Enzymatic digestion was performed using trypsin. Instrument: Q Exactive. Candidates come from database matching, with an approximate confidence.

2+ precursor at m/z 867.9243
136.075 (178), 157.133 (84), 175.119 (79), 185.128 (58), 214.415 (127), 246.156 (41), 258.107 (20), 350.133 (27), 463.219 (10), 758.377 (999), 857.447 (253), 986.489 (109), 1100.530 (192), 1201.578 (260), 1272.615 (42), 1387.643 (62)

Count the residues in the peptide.
Length: 16 residues.

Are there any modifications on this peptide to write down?
No.

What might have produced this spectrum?
ALYDATNEVPANTEAR
Confidence: 0.99

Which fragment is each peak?
758.377 y7 | 1201.578 y11 | 857.447 y8 | 1100.530 y10 | 136.075 imm. Y | 986.489 y9 | 157.133 a2 | 175.119 y1 | 1387.643 y13 | 185.128 b2 | 1272.615 y12 | 246.156 y2 | 350.133 int YDA | 463.219 b4